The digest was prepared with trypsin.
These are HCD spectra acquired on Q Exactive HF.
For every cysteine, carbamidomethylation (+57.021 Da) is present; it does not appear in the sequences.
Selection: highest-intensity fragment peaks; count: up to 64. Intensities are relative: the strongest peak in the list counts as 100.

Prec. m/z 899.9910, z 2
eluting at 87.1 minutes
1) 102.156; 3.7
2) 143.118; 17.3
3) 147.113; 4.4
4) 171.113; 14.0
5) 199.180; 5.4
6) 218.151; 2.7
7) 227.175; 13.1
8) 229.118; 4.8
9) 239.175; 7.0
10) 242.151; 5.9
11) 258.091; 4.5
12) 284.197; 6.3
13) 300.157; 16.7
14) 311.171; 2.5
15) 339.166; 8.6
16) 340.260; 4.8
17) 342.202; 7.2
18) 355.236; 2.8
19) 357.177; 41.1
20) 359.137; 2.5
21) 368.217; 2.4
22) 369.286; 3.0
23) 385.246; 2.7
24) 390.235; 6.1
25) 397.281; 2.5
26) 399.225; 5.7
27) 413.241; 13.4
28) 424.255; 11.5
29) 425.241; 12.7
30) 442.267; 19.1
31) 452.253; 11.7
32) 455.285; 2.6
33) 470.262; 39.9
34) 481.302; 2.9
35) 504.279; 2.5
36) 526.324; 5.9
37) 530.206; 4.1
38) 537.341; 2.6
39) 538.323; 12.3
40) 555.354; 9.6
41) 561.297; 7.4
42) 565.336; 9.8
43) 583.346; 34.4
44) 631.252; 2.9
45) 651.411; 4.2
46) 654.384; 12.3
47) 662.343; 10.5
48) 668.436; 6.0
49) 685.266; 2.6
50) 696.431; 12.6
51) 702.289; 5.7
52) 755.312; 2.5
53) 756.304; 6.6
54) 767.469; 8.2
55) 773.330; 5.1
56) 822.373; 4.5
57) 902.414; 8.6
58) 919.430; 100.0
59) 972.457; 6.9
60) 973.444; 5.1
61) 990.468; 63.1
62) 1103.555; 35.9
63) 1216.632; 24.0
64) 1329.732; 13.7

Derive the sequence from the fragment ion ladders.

The precursor m/z of 899.9910 at charge 2+ translates to a neutral mass of 1797.967 Da.

y series read C-terminus first; origin at water plus a proton (19.018):
y1 147.113: +128.095 = K
y2 218.151: +71.038 = A
y4 390.235: +172.084 = a gap (could be A + T, in either order)
y5 504.279: +114.044 = N
y6 561.297: +57.018 = G
y7 662.343: +101.046 = T
y8 822.373: +160.030 = C(+57.02)
y9 919.430: +97.057 = P
y10 990.468: +71.038 = A
y11 1103.555: +113.087 = L/I
y12 1216.632: +113.077 = L/I
y13 1329.732: +113.100 = L/I
From the last y ion to the whole peptide (MH+): 469.24 = a gap that this step does not resolve

b-ion ladder, read starting at the N-terminus, from a single proton (1.007):
b2 171.113: +170.106 = a gap (could be A + V, or G + L/I, in either order)
b3 242.151: +71.038 = A
b4 357.177: +115.026 = D
b5 470.262: +113.085 = L/I
b6 583.346: +113.084 = L/I
b7 696.431: +113.085 = L/I

Partial sequence: <gap 170.106>ADLLLLAPCTGN<gap 172.084>AK. Any L could be I.

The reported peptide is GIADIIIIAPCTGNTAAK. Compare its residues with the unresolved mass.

The gap of 170.106 is GI, calculated 170.106.
The gap of 172.084 is TA, calculated 172.085.
Total: 1797.966 Da calculated, 1797.967 Da from the precursor.

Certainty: 99%
Explained peaks: 147.113 (y1), 218.151 (y2), 390.235 (y4), 504.279 (y5), 561.297 (y6), 662.343 (y7), 822.373 (y8), 919.430 (y9), 990.468 (y10), 1103.555 (y11), 1216.632 (y12), 1329.732 (y13), 171.113 (b2), 242.151 (b3), 357.177 (b4), 470.262 (b5), 583.346 (b6), 696.431 (b7), 902.414 (y9-NH3), 972.457 (y10-H2O), 973.444 (y10-NH3), 339.166 (b4-H2O), 452.253 (b5-H2O), 565.336 (b6-H2O), 143.118 (a2), 442.267 (a5), 555.354 (a6), 668.436 (a7), 199.180 (int. II-CO), 227.175 (int. II), 229.118 (int. DI), 258.091 (int. PC), 300.157 (int. IAD), 340.260 (int. III), 342.202 (int. DII), 359.137 (int. PCT), 413.241 (int. IADI), 455.285 (int. DIII), 530.206 (int. PCTGN), 631.252 (int. PCTGNT)